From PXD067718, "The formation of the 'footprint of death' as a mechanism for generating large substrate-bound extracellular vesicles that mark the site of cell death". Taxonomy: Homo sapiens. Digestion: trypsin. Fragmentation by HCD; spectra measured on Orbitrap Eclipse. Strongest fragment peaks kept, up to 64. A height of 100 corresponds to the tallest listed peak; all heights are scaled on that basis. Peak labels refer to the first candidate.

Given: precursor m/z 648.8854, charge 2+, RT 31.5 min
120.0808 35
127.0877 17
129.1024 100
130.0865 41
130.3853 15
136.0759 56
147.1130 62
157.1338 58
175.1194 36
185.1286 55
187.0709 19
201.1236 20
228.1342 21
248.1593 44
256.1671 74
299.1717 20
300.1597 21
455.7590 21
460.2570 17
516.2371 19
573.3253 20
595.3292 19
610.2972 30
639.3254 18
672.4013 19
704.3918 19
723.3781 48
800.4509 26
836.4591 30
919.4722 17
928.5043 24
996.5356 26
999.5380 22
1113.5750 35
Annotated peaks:
147.11  y1+
460.26  y4+
573.33  y5+
672.40  y6+
800.45  y7+
928.50  y8+
185.13  b2+
256.17  b3+
129.10  y1-H2O+
130.09  y1-NH3+
157.13  a2+
299.17  int. LNA
Candidates, best first:
1) LAAIQQVLNAQK - 99%
Formula: C57H101N17O17 | Theoretical neutral mass: 1295.7561 Da | Intensity explained: 47% | Bond coverage: 8 of 11 | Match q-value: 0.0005 | Species: Homo sapiens | Precursor neutral mass: 1295.756 Da | Residues whose order the peaks leave open: L1-A2, N9-Q11